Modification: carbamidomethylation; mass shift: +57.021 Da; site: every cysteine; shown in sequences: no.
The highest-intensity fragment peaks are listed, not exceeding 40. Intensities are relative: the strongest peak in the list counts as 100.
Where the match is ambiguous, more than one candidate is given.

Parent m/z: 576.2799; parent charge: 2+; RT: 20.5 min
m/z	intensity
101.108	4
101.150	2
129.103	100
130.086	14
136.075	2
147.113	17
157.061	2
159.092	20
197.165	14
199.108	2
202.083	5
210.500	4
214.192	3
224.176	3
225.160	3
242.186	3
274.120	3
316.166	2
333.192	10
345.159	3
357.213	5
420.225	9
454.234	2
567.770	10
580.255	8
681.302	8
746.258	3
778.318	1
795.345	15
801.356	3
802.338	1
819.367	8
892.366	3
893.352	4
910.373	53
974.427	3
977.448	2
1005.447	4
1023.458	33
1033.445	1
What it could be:
1) KIDNTCSWK [almost certain, 99%]
Bonds covered: 8 of 8; Protein match: Peroxiredoxin (cotE, Q18BV5); Location: 225-233; Neutral mass: 1150.545 Da
Fragment assignments: 129.103 is y1-H2O, 910.373 is y7, 1023.458 is y8, 159.092 is imm(W), 147.113 is y1, 795.345 is y6, 130.086 is y1-NH3, 567.770 is parent-NH3^2+, 333.192 is y2, 420.225 is y3, 580.255 is y4, 681.302 is y5, 819.367 is b7, 357.213 is b3, 101.108 is a1, 1005.447 is b8, 893.352 is y7-NH3, 242.186 is b2, 274.120 is internal SW, 801.356 is b7-H2O, 224.176 is b2-H2O, 892.366 is y7-H2O, 214.192 is a2, 225.160 is b2-NH3, 977.448 is a8, 316.166 is y2-NH3, 454.234 is b4-NH3, 802.338 is b7-NH3, 778.318 is y6-NH3

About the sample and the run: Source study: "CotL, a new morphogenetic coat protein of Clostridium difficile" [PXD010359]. The sample material stems from Clostridioides difficile 630. Sample details: strain: 630; material: spores; extract: total spore proteins, urea 8 M. Protease used: trypsin. The instrument in this experiment was Q Exactive HF; ions were fragmented by HCD.